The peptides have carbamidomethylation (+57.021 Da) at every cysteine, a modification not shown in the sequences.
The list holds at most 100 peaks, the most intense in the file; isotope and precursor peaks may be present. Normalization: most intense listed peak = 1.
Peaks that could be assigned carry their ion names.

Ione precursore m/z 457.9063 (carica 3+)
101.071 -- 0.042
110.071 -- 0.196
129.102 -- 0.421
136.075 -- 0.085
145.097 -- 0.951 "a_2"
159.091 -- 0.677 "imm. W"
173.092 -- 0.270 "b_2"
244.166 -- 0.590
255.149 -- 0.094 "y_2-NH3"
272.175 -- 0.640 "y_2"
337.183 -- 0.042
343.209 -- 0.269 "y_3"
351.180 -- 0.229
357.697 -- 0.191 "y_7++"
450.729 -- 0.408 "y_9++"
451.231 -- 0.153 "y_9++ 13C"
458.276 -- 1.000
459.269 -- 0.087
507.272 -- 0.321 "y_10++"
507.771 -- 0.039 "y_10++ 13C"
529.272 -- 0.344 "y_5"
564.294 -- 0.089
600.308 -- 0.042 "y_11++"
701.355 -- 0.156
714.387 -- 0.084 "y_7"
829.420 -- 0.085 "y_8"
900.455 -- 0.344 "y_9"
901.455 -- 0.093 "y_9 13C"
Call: TAWIADGKADAPR [almost certain]
Formula: C60H94N18O19
Theoretical neutral mass: 1370.6943 Da
Cleavages seen: 8 of 12
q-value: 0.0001
Source protein: Thiol:disulfide interchange protein (dsbG, Q88F62)
Position in protein: 108-120
Observed mass: 1370.697 Da

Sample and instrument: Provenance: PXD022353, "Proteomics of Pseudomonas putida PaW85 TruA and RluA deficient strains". Source organism: Pseudomonas putida KT2440. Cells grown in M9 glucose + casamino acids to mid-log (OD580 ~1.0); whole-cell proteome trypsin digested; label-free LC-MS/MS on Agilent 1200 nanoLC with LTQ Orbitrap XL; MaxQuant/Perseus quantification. Experimental condition: strain: PaW85 (KT2440 isogenic); material: whole cells; genotype: truA deletion; medium: M9 glucose + casamino acids; time: mid-log phase. The proteins were cleaved with trypsin. Measured on LTQ Orbitrap XL.